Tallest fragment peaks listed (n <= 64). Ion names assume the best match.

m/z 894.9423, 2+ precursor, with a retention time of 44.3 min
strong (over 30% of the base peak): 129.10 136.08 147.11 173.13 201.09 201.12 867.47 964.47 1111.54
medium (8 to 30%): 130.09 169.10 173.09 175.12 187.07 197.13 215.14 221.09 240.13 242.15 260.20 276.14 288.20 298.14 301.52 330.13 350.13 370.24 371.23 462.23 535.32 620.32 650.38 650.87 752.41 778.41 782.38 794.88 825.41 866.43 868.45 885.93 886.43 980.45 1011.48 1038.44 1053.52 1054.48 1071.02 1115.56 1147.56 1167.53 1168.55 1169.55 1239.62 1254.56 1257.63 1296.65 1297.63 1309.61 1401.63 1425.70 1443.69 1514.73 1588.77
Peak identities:
- y1-H2O+, 129.10
- y1-NH3+, 130.09
- immonium Y, 136.08
- y1+, 147.11
- a2+, 173.13
- int(GE), 187.07
- b2+, 201.12
- int(YG), 221.09
- int(QI), 242.15
- y2+, 260.20
- int(FQ), 276.14
- int(YGE), 350.13
- y3-H2O+, 370.24
- y3-NH3+, 371.23
- int(GEKF), 462.23
- y4+, 535.32
- y10++, 620.32
- y6+, 778.41
- y13++, 794.88
- b7+, 825.41
- parent-H2O++, 885.93
- parent-NH3++, 886.43
- y8+, 964.47
- b9+, 1011.48
- y9+, 1111.54
- y10+, 1239.62
- b11+, 1254.56
- b12+, 1401.63
- y12+, 1425.70
- y13+, 1588.77
Top candidate: SIYGEKFADENFQIK
Assignment confidence: high
Lower-ranked matches: SIYGEKFADENFQLK (very low)
Mass alone cannot separate the I and L versions.
Mods: none; Elemental formula: C82H121N19O26; Precursor neutral mass: 1787.870 Da

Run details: Taxon: Streptomyces peucetius subsp. caesius. Proteins were proteolysed with trypsin. Mass spectrometer Q Exactive HF, fragmentation HCD.